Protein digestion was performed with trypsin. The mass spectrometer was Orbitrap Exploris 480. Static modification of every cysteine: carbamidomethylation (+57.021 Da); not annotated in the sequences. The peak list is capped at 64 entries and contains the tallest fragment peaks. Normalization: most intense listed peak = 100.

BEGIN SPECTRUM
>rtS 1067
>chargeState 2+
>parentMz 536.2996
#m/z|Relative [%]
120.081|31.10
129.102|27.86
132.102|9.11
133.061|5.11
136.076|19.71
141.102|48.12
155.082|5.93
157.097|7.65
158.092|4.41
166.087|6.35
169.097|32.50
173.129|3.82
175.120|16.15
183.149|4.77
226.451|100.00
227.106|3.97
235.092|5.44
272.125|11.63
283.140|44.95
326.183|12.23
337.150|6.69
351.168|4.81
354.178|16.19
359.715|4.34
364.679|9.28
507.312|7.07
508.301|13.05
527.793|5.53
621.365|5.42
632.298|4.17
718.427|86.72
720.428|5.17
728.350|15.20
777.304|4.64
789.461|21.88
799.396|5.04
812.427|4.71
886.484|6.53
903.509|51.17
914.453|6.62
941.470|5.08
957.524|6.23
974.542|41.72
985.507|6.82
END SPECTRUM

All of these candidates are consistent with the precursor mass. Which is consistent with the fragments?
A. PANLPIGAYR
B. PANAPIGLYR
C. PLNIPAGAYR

Answer: B

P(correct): 99%
Marked peaks: 175.12 (y1), 621.37 (y5), 718.43 (y6), 359.72 (y6²⁺), 789.46 (y7), 903.51 (y8), 974.54 (y9), 169.10 (b2), 283.14 (b3), 354.18 (b4), 158.09 (y1-NH3), 886.48 (y8-NH3), 957.52 (y9-NH3), 337.15 (b4-NH3), 141.10 (a2), 326.18 (a4), 527.79 (precursor-NH3²⁺), 136.08 (immonium Y)